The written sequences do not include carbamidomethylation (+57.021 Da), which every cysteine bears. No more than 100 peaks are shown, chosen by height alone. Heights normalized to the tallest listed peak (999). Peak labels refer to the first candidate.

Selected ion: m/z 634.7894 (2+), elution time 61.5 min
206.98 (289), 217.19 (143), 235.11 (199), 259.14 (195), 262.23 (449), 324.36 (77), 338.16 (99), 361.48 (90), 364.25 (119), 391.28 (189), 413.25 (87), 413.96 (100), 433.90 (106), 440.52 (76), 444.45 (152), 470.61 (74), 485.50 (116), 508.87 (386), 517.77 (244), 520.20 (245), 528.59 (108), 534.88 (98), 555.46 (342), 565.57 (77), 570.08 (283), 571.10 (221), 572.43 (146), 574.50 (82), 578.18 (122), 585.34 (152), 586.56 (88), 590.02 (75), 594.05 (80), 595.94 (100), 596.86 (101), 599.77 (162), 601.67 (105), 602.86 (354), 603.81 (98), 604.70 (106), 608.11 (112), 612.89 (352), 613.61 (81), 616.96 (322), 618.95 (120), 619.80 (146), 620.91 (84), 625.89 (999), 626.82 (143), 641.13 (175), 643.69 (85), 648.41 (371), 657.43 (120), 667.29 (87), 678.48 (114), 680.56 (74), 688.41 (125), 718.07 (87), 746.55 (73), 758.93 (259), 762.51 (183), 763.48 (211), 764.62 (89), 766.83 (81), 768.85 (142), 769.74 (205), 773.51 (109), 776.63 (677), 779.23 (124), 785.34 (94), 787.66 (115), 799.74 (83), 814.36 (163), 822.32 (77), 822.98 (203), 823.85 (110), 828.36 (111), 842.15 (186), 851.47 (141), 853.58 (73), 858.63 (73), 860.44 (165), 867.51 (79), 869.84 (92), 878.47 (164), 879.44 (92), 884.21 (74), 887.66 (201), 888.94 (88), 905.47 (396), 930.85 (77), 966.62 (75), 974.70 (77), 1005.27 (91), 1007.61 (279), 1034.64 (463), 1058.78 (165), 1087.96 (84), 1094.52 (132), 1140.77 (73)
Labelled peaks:
262.23 y2 +SR
391.28 y3 +E
520.20 y4 +E
648.41 y5 +K
776.63 y6 +Q
905.47 y7 +E
1034.64 y8 +E
235.11 b2 +SF
364.25 b3 +E
878.47 b7
1007.61 b8 +E
1094.52 b9 +S
217.19 b2-H2O
860.44 b7-H2O
625.89 p-H2O++
879.44 b7 isotope
Best match: SFEEQKEESR, very high, 99%
Error: -3.0 ppm
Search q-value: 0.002
From protein: Small ribosomal subunit protein uS15c (rps15, P56805)
Protein positions: 8-17
Precursor neutral mass: 1267.564 Da
Peptide ends: one end was not made by the enzyme

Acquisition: organism=Arabidopsis thaliana. Recorded for this sample: material: plasma membrane fraction, GFP-trap co-immunoprecipitate. Proteins were cut into peptides with trypsin. Acquisition details: instrument LTQ Orbitrap Elite, fragmentation CID. MS2 resolution: low (0.5 m/z tolerance).